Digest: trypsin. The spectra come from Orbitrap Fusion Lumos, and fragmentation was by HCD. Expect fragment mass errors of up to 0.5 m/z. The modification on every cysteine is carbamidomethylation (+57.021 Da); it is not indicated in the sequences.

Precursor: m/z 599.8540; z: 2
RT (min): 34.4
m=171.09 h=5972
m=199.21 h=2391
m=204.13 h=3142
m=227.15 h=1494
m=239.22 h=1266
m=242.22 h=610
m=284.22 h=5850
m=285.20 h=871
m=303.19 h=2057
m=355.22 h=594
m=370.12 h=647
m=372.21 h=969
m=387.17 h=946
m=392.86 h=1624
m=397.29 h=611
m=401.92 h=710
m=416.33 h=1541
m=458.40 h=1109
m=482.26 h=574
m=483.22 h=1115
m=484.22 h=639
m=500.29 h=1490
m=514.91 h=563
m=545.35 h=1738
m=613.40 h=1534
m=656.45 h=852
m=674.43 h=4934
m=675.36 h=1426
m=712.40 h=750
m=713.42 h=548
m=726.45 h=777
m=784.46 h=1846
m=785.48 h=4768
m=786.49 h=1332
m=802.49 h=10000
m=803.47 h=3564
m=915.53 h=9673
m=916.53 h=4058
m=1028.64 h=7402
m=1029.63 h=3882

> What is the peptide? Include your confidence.
AVLLQEELVGK (prob. 99%)

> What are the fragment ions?
171.09  b2
204.13  y2
284.22  b3
303.19  y3
392.86  y7-H2O²⁺
397.29  b4
401.92  y7²⁺
416.33  y4
458.40  y8²⁺
514.91  y9²⁺
545.35  y5
656.45  y6-H2O
674.43  y6
675.36  y6+i
784.46  y7-H2O
802.49  y7
803.47  y7+i
915.53  y8
916.53  y8+i
1028.64  y9
1029.63  y9+i

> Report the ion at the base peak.
The peak at m/z 802.49 is y7: the last 7 residues (QEELVGK), charge 1+.

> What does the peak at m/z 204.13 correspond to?
The peak at m/z 204.13 is y2: the last 2 residues (GK), charge 1+.

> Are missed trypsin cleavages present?
Missed sites: 0.